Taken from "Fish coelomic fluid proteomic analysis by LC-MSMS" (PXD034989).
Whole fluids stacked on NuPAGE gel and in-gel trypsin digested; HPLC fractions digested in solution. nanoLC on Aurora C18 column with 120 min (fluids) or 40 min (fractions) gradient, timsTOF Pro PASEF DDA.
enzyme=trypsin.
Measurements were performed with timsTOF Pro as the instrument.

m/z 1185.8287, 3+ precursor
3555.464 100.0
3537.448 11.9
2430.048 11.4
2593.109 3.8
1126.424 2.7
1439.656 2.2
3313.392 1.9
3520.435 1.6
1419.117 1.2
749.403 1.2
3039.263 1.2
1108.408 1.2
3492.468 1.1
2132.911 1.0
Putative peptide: ENC(+57.02)LGM(+15.99)NQYPSNNWNDYSC(+57.02)ADEKPFVC(+57.02)VK (60%); alternatively another sequence or form (40%)
Measured neutral mass: 3554.464 Da
Fragment matches:
749.403 y6
1108.408 b9-H2O
1126.424 b9
1439.656 y12
2430.048 y20
2593.109 y21
3039.263 y25
3555.464 prec